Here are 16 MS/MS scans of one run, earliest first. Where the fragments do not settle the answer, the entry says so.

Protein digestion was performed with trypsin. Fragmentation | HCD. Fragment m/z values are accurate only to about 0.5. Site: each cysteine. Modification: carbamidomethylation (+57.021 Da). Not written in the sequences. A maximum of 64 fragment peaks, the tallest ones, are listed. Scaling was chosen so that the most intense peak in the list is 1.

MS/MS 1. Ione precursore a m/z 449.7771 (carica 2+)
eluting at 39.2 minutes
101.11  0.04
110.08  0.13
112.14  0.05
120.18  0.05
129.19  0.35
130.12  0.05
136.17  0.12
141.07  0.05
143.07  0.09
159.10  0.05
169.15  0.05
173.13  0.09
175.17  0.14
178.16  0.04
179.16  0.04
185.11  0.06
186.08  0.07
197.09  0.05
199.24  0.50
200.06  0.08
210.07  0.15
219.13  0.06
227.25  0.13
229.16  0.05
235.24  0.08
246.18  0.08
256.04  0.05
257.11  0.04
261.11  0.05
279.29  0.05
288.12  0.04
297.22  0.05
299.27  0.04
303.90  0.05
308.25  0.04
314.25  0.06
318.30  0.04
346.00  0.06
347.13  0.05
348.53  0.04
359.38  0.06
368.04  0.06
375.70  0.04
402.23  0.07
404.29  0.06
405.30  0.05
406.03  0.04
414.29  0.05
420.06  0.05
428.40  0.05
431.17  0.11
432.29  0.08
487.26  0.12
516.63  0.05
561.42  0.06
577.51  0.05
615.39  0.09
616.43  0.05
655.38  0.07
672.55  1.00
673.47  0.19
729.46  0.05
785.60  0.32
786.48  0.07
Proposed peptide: ILQGQALR
Confidence: 98%
Molecular formula: C39H71N13O11 | Calculated monoisotopic mass: 897.5396 Da | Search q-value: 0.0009 | Measured neutral mass: 897.540 Da
Assigned peaks:
175.17,y1
199.24,a2
227.25,b2
359.38,y3
487.26,y4
672.55,y6
673.47,y6 iso1
785.60,y7
786.48,y7 iso1

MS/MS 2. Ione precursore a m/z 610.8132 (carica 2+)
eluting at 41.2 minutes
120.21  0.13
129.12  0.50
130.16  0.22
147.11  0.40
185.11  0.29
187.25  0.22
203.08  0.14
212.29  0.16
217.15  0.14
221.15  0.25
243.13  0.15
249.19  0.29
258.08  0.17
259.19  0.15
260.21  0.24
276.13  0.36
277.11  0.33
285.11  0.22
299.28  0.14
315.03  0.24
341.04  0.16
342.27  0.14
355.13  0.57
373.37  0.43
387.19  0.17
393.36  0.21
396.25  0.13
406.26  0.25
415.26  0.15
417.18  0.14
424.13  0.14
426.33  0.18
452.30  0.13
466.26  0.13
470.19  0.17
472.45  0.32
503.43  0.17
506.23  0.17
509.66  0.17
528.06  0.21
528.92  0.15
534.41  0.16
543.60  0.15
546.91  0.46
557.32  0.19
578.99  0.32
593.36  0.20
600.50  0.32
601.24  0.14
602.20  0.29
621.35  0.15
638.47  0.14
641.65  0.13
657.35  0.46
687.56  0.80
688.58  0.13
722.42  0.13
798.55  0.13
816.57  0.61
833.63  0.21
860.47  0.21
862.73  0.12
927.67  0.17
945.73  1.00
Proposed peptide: GAM[+15.9949]EESGAVLIK
Confidence: 99%
Molecular formula: C51H89N13O19S | Calculated monoisotopic mass: 1219.6118 Da | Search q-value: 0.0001 | Measured neutral mass: 1219.612 Da
Assigned peaks:
129.12,b2
147.11,y1
258.08,b3-H2O
260.21,y2
276.13,b3
373.37,y3
387.19,b4-H2O
472.45,y4
506.23,a5
534.41,b5
543.60,y5
546.91,y10²⁺
600.50,y6
621.35,b6
687.56,y7
688.58,y7 iso1
798.55,y8-H2O
816.57,y8
945.73,y9

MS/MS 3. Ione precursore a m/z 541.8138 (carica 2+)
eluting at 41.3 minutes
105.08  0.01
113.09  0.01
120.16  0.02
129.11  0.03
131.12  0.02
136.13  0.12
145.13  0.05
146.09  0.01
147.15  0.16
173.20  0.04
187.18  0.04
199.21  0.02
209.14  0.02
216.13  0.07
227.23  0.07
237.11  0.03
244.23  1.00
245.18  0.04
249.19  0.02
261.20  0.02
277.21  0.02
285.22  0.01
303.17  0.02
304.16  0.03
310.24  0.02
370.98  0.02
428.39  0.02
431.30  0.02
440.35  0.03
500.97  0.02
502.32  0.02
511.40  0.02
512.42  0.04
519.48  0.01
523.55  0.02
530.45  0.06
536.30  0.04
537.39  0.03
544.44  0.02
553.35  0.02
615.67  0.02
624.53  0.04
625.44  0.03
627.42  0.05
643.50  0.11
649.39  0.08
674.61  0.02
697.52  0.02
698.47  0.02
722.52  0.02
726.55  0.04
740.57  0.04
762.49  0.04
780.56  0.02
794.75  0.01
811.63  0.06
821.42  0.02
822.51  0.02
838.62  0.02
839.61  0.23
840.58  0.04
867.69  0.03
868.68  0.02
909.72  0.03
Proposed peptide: DGAPAGILQIK
Confidence: 90%
Molecular formula: C48H83N13O15 | Calculated monoisotopic mass: 1081.6132 Da | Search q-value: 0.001 | Measured neutral mass: 1081.613 Da
Assigned peaks:
129.11,y1-H2O
145.13,a2
147.15,y1
173.20,b2
216.13,a3
244.23,b3
839.61,y8
840.58,y8 iso1

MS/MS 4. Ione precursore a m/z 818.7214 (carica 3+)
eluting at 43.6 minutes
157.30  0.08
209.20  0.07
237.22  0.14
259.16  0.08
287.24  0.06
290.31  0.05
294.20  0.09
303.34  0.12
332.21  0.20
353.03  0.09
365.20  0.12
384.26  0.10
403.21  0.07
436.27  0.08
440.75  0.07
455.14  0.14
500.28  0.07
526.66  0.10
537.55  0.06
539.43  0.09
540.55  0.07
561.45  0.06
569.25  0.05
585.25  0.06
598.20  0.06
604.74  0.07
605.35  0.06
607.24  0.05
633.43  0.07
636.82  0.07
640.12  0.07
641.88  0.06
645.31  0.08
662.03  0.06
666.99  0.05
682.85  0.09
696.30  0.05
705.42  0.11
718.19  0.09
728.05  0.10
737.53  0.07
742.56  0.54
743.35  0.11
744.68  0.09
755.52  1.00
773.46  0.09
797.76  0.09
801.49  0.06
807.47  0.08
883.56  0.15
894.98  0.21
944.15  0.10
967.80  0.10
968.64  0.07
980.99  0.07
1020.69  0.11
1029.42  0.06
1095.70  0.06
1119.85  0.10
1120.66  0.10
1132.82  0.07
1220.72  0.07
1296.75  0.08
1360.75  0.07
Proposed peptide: ALM[+15.9949]VHVGGDNM[+15.9949]SDQPKPLGGGGER
Confidence: 90%
Molecular formula: C100H164N32O36S2 | Calculated monoisotopic mass: 2453.1427 Da | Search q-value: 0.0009 | Measured neutral mass: 2453.142 Da
Assigned peaks:
287.24,y2-NH3
332.21,b3
645.31,y7
742.56,y8
744.68,b14²⁺
944.15,y19²⁺
967.80,y10
968.64,y10 iso1
1095.70,y11

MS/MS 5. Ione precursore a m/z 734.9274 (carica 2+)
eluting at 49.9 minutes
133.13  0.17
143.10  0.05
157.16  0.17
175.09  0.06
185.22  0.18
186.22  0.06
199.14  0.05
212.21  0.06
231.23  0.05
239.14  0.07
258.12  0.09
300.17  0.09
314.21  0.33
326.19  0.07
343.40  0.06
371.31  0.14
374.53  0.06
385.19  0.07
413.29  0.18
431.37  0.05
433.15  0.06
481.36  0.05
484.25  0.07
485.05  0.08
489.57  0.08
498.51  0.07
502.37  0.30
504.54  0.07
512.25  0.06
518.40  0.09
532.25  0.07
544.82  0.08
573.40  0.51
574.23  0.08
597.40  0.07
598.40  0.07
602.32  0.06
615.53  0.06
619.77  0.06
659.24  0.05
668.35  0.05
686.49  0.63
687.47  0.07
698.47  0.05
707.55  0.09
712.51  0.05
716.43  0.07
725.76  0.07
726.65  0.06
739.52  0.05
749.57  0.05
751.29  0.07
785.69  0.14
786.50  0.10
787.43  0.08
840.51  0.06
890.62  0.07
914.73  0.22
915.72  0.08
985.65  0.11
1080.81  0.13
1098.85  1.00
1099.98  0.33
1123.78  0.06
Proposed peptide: LKELGDKVTNPVR
Confidence: 95%
Molecular formula: C64H113N19O20 | Calculated monoisotopic mass: 1467.8409 Da | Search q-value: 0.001 | Measured neutral mass: 1467.840 Da
Assigned peaks:
157.16,y1-H2O
175.09,y1
371.31,y3 or b3
985.65,y9
1080.81,b10-H2O or y10-H2O
1098.85,y10
1099.98,y10 iso1

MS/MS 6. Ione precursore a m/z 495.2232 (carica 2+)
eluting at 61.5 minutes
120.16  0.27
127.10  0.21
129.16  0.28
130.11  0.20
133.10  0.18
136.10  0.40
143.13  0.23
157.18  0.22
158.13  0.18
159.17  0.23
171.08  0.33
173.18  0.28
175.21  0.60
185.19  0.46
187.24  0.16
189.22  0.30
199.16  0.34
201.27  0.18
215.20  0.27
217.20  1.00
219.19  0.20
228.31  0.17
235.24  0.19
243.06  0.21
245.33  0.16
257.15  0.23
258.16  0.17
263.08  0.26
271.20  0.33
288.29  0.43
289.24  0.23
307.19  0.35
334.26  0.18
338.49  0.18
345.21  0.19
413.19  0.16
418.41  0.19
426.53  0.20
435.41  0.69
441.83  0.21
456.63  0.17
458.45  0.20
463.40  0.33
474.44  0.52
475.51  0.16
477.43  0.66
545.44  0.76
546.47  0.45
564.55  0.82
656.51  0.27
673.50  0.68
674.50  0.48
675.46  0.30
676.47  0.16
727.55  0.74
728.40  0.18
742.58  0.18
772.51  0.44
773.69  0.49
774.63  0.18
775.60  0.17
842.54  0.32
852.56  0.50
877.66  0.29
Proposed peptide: M[+15.9949]DYEFLR
Confidence: 99%
Molecular formula: C44H64N10O14S | Calculated monoisotopic mass: 988.4324 Da | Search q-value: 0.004 | Measured neutral mass: 988.432 Da
Assigned peaks:
136.10,Imm-Y
157.18,y1-H2O
175.21,y1
235.24,a2
263.08,b2
288.29,y2
418.41,y3-NH3
435.41,y3
564.55,y4
727.55,y5
728.40,y5 iso1
842.54,y6

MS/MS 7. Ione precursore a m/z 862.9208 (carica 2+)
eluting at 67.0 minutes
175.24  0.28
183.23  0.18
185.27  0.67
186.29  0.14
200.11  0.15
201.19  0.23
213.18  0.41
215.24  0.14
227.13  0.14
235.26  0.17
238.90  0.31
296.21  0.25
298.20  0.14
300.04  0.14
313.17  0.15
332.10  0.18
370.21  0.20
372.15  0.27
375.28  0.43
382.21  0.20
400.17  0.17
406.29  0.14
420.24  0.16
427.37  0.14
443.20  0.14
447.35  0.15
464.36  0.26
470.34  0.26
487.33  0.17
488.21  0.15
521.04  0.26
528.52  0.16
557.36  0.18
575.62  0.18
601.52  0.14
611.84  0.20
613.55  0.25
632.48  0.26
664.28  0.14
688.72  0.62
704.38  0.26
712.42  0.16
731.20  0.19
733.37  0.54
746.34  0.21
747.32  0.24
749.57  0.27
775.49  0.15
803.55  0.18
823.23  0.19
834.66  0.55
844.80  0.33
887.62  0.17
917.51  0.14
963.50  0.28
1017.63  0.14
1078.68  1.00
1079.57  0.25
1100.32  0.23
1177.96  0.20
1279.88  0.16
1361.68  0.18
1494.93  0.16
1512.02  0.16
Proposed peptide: FSDPTVDETTGSVTLR
Confidence: 99%
Molecular formula: C73H117N19O29 | Calculated monoisotopic mass: 1723.8265 Da | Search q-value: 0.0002 | Measured neutral mass: 1723.827 Da
Assigned peaks:
175.24,y1
235.26,b2
332.10,b3-H2O
447.35,b4
470.34,y4-H2O
557.36,y5-H2O
575.62,y5
632.48,y6
688.72,y13²⁺
733.37,y7
834.66,y8
963.50,y9
1078.68,y10
1079.57,y10 iso1

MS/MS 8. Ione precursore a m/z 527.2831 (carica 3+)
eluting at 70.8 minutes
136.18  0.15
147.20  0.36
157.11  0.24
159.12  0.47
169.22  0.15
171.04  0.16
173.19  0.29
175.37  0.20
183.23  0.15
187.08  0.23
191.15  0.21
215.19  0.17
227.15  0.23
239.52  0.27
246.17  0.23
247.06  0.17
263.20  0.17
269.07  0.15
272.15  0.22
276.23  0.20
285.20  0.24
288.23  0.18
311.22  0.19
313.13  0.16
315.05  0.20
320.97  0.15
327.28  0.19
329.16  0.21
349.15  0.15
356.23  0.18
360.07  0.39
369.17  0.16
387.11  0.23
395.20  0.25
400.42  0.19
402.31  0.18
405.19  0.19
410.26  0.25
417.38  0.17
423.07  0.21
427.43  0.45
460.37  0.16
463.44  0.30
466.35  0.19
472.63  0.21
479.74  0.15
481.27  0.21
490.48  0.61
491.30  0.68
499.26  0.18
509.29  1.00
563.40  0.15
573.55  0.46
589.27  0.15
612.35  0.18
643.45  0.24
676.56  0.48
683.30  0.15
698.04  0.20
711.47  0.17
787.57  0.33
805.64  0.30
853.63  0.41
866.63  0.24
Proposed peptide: FKGDDIVDTVTLTR
Confidence: 55%
Next best: other (confidence 45%)
Measured neutral mass: 1578.827 Da
Assigned peaks:
175.37,y1
276.23,y2 or b2
490.48,y4
509.29,y9²⁺
563.40,b5
676.56,b6
805.64,y7

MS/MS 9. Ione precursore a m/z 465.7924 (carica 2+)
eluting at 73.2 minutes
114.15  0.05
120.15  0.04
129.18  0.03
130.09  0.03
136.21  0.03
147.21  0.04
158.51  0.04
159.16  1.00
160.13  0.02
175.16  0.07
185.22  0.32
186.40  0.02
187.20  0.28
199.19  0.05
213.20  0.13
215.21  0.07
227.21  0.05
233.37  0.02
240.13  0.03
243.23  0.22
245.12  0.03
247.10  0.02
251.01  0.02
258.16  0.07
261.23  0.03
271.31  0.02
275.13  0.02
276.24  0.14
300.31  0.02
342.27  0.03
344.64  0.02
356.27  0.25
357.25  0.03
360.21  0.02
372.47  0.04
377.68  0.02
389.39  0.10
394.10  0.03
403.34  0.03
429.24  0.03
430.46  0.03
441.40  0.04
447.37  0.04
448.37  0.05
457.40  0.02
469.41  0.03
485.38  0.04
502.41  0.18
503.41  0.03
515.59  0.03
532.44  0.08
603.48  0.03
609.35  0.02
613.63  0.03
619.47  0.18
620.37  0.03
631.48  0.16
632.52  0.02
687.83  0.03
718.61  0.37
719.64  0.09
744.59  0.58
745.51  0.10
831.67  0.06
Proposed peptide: VLVSPFLR
Confidence: 75%
Next best: other (confidence 25%)
Measured neutral mass: 929.570 Da
Assigned peaks:
120.15,Imm-F
175.16,y1
185.22,a2
213.20,b2
271.31,y2-NH3
532.44,y4
619.47,y5
620.37,y5 iso1
718.61,y6
719.64,y6 iso1
831.67,y7

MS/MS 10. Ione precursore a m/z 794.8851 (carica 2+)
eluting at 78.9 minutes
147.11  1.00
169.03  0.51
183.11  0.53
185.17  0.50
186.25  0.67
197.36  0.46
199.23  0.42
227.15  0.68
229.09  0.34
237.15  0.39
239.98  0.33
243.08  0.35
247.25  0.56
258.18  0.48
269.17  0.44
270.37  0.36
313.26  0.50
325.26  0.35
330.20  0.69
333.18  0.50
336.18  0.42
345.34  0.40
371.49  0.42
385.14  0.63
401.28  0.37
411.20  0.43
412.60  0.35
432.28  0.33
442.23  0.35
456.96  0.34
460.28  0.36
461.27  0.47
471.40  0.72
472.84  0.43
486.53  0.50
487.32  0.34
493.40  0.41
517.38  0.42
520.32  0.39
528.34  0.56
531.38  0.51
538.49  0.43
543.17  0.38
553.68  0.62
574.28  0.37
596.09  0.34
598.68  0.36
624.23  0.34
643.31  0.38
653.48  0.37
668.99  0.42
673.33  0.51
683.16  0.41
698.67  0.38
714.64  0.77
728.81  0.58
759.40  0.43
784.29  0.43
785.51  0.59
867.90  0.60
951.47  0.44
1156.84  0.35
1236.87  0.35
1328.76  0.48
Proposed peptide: IDKEGVFHTEWLD
Confidence: 35%
Next best: other (confidence 65%)
Measured neutral mass: 1587.756 Da
Assigned peaks:
229.09,b2
247.25,y2
543.17,b5

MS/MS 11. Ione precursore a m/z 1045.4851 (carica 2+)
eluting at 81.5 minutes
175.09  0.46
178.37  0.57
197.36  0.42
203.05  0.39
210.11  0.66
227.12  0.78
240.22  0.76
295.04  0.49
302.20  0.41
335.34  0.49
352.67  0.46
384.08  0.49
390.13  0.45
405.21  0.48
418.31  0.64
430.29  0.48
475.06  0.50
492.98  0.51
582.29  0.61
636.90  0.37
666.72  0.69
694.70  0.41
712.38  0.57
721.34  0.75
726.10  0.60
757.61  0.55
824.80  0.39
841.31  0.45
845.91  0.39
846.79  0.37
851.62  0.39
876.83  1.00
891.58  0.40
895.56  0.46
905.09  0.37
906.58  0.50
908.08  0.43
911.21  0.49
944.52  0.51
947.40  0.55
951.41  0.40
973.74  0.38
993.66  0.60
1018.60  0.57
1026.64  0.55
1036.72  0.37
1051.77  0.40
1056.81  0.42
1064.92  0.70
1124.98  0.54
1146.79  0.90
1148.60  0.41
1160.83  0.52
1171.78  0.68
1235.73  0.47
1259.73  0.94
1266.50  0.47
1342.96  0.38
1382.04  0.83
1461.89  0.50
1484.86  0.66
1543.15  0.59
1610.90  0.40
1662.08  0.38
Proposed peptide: EQGNESPLNIIACENM[+15.9949]VR
Confidence: 35%
Next best: other (confidence 65%)
Measured neutral mass: 2088.956 Da
Assigned peaks:
175.09,y1
895.56,y7
1036.72,parent-H2O²⁺
1235.73,y10
1266.50,b12
1662.08,y14

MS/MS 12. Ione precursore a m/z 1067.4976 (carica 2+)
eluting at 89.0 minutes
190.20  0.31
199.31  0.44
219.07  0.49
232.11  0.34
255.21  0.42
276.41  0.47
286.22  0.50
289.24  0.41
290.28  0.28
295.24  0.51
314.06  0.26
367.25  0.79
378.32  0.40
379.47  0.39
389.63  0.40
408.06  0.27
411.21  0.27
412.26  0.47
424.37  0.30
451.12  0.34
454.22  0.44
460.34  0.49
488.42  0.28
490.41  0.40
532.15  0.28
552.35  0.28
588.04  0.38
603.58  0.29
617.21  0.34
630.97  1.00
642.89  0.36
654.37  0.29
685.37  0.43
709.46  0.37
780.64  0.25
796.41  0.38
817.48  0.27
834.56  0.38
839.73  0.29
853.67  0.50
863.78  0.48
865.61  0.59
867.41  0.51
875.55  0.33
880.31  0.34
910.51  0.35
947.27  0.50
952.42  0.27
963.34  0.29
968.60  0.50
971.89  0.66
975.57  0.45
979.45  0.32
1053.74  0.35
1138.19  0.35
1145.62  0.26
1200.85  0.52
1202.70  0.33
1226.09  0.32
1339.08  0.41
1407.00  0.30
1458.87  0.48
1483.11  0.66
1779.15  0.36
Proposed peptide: DPTATM[+15.9949]YEQLTYSEVLEK
Confidence: 98%
Molecular formula: C93H144N20O35S | Calculated monoisotopic mass: 2132.9824 Da | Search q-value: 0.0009 | Measured neutral mass: 2132.981 Da
Assigned peaks:
276.41,y2
286.22,a3
314.06,b3
367.25,b4-H2O
389.63,y3
488.42,y4
796.41,b7
867.41,y7
875.55,y14²⁺
968.60,y8
1053.74,b9
1339.08,y11

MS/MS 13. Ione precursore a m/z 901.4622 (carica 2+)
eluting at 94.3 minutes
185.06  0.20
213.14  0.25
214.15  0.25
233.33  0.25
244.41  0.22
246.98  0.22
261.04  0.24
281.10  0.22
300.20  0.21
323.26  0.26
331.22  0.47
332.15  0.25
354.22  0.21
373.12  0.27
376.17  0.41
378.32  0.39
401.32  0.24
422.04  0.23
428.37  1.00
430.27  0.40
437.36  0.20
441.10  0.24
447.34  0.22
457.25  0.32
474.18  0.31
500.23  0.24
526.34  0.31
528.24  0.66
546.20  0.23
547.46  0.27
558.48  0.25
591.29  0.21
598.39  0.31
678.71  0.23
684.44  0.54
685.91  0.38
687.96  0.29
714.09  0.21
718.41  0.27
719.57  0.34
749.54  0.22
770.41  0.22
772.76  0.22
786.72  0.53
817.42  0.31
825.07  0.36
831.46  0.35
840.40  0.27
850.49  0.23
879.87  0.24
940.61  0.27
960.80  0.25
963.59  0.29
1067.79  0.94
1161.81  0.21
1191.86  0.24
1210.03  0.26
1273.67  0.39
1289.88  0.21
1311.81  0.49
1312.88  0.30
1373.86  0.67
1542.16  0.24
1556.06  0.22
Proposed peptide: VM[+15.9949]MIDEPAILDQAIAR
Confidence: 75%
Next best: VMM[+15.9949]IDEPAILDQAIAR (confidence 15%)
Measured neutral mass: 1800.910 Da
Assigned peaks, assuming the first:
378.32,b3
430.27,y4
558.48,y5
718.41,b6-NH3
786.72,y7
1067.79,y10
1311.81,y12
1312.88,y12 iso1
1556.06,y14

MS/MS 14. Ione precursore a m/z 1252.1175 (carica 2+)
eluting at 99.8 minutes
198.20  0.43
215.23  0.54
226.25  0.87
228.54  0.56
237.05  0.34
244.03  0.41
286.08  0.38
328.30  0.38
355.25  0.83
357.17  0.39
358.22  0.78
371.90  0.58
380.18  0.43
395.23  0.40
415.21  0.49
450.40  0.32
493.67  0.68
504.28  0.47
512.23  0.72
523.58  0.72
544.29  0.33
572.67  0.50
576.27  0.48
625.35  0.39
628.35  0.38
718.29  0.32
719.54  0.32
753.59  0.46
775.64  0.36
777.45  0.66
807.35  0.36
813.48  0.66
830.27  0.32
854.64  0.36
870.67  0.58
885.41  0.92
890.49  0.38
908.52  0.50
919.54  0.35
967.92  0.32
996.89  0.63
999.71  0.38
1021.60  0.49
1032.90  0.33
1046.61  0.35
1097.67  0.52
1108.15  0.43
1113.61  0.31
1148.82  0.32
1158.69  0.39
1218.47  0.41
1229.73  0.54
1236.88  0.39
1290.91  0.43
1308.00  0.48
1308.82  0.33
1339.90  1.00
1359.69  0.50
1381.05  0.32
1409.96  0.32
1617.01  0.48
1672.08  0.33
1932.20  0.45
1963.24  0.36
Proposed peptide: ELNLADSSLSEEALIQAM[+15.9949]VDNPK
Confidence: 90%
Molecular formula: C105H175N27O41S | Calculated monoisotopic mass: 2502.2159 Da | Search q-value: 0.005 | Measured neutral mass: 2502.220 Da
Assigned peaks:
215.23,a2
226.25,y2-H2O
244.03,y2
357.17,b3
358.22,y3
719.54,y6
813.48,b8-NH3
830.27,b8
1359.69,b13
1963.24,y18

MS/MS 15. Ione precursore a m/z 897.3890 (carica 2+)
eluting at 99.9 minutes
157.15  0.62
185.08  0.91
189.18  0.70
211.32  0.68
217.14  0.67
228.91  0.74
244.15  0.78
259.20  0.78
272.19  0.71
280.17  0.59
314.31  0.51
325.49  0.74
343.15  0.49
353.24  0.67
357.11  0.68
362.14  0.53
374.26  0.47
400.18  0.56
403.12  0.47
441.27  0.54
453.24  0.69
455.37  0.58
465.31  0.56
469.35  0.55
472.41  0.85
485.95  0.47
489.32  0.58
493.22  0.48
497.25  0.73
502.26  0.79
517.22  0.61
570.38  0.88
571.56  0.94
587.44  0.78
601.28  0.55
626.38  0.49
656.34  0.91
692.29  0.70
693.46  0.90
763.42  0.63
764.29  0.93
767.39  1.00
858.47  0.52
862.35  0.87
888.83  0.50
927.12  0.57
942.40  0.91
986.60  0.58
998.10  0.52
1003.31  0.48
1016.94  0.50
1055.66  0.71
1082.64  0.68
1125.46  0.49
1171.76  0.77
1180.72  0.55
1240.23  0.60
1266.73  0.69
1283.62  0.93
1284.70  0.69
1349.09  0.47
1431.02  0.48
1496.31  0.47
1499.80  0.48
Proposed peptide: ALEMIDMHGGDLFSEE
Confidence: 60%
Next best: other (confidence 40%)
Measured neutral mass: 1792.763 Da
Assigned peaks:
157.15,a2
185.08,b2
314.31,b3
888.83,parent-H2O²⁺
1055.66,b10
1283.62,b12
1284.70,b12 iso1

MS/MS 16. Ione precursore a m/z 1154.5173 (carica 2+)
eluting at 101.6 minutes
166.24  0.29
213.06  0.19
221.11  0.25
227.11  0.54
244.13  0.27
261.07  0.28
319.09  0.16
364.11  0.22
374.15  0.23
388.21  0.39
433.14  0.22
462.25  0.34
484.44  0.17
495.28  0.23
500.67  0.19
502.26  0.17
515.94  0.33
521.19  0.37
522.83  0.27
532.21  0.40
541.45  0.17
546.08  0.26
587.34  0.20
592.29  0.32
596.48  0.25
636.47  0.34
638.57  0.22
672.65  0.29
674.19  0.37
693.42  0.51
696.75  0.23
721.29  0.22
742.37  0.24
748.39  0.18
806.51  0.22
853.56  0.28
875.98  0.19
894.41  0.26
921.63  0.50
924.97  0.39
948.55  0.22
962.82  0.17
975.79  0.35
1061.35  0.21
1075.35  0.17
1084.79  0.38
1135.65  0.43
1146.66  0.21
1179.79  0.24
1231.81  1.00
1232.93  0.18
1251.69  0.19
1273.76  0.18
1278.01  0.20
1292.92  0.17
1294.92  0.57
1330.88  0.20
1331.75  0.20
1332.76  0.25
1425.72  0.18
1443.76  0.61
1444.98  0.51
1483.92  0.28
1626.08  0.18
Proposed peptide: YAEEGADELVFYDITASSDGR
Confidence: 98%
Molecular formula: C100H146N24O39 | Calculated monoisotopic mass: 2307.0179 Da | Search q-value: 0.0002 | Measured neutral mass: 2307.020 Da
Assigned peaks:
364.11,b3
521.19,y5
532.21,b5-H2O
592.29,y6
693.42,y7
806.51,y8
921.63,y9
1084.79,y10
1231.81,y11
1232.93,y11 iso1
1330.88,y12
1331.75,y12 iso1
1425.72,y13-H2O
1443.76,y13